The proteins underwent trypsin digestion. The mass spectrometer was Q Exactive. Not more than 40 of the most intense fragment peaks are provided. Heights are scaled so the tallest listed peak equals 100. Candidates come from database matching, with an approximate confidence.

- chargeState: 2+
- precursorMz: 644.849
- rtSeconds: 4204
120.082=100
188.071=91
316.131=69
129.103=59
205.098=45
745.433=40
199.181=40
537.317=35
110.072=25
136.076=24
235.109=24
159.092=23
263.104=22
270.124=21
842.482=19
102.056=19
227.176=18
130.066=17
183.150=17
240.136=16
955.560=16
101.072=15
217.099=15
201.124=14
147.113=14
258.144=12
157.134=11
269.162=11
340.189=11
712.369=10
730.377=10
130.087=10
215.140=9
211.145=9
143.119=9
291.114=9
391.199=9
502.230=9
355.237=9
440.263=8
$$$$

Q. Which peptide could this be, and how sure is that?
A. LLQKFDPIEW, 0.99

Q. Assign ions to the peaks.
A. {"101.07": "immonium Q", "102.06": "immonium E", "120.08": "immonium F", "159.09": "immonium W", "183.15": "int(PI-CO)", "199.18": "a2", "205.10": "y1", "211.15": "int(PI)", "227.18": "b2", "235.11": "int(FD-CO)", "263.10": "int(FD)", "316.13": "y2-H2O", "340.19": "int(PIE)", "355.24": "b3", "391.20": "int(KFD)", "745.43": "b6", "842.48": "b7", "955.56": "b8"}

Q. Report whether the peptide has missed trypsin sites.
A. Cleavage did not occur after K4; the total is 1.